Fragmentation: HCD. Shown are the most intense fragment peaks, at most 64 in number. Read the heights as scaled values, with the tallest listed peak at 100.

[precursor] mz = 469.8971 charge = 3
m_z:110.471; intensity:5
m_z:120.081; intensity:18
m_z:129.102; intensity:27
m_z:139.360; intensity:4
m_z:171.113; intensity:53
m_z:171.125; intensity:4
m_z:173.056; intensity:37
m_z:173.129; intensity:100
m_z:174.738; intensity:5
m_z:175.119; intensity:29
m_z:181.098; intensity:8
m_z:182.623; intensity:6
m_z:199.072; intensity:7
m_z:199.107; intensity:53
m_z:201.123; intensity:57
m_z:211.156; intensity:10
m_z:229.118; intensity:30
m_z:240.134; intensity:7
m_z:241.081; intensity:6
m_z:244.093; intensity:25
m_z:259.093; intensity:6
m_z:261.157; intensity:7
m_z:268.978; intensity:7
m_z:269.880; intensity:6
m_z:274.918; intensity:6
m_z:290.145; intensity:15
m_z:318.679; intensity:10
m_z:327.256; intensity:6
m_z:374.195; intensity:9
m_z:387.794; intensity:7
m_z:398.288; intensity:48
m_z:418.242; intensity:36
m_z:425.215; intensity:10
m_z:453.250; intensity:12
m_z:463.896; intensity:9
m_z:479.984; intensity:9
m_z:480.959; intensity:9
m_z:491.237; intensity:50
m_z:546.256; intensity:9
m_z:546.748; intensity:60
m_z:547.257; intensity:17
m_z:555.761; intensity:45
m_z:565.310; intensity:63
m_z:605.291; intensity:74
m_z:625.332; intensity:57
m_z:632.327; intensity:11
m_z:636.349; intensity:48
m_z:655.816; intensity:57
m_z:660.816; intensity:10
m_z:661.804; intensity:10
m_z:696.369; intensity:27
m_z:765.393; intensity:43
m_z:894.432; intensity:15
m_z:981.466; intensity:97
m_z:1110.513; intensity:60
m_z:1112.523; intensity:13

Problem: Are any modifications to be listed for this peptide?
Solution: Yes, report deamidation on N11.

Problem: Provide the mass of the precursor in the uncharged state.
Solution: 1406.669 Da = 3 × (m/z − 1.00728).

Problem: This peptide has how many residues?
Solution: Residue count: 12.

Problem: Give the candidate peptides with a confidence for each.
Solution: PTVESEEAFKN[Deamidated]R
Estimated probability: 0.99

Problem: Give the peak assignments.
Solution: y1 +R = 175.12; y2 +N[Deamidated] = 290.15; y3 +K = 418.24; y4 +F = 565.31; y5 +A = 636.35; y5++ = 318.68; y6 +E = 765.39; y7 +E = 894.43; y8 +S = 981.47; y8++ = 491.24; y9 +E = 1110.51; y9++ = 555.76; y10++ +V = 605.29; y11++ +T = 655.82; b2 +PT = 199.11; y6-H2O++ = 374.20; y9-H2O++ = 546.75; b2-H2O = 181.10; a2 = 171.11; parent-H2O+++ = 463.90; internal TV-CO = 173.13; internal TV = 201.12; internal VE = 229.12; internal EE-H2O = 241.08; internal EE = 259.09; immonium F = 120.08

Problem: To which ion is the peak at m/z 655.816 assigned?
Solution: The m/z 655.816 peak is y11++, meaning the last 11 residues (TVESEEAFKNR), charge 2+.